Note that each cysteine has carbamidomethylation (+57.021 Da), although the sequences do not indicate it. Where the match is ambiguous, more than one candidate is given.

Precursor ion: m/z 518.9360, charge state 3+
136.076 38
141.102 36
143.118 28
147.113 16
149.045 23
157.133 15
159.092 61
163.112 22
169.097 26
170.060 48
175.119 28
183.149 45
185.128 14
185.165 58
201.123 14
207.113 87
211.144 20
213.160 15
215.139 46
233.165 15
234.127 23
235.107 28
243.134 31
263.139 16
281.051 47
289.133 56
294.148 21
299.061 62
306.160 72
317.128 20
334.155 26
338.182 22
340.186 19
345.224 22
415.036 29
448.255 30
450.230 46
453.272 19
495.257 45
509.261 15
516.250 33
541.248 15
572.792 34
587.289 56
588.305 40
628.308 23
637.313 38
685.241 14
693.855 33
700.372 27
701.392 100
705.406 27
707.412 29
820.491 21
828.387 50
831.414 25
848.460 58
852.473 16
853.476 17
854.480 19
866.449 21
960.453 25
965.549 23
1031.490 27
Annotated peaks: 175.119 = y1 +R, 450.230 = y4 +STS, 587.289 = y5 +H, 294.148 = y5^2, 700.372 = y6 +L, 831.414 = y7 +M, 960.453 = y8 +E, 1031.490 = y9 +A, 516.250 = y9^2, 572.792 = y10^2 +L, 637.313 = y11^2 +Q[+0.9840], 693.855 = y12^2 +L, 495.257 = y13^3 +P, 169.097 = b2 +AP, 628.308 = y11-H2O^2, 141.102 = a2, 338.182 = int LHS, 340.186 = int PLQ[+0.9840], 453.272 = int PLQ[+0.9840]L
Matches:
#1 APLQ[+0.9840]LAEMLHSTSR (0.99)
Modifications: deamidation on Q4
Molecular formula: C66H111N19O22S
Calculated mass: 1553.7872 Da
Error: -0.6 ppm
Share of listed intensity explained: 28%
Bond coverage: 11 of 13
Observed mass: 1553.786 Da
Stretches of unproven order: S11-S13

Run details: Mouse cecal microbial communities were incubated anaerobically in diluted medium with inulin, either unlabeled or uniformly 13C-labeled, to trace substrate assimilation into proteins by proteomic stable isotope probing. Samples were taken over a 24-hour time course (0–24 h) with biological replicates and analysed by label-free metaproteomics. Digestion was done with trypsin. Note that the data were acquired on Orbitrap Fusion with HCD fragmentation.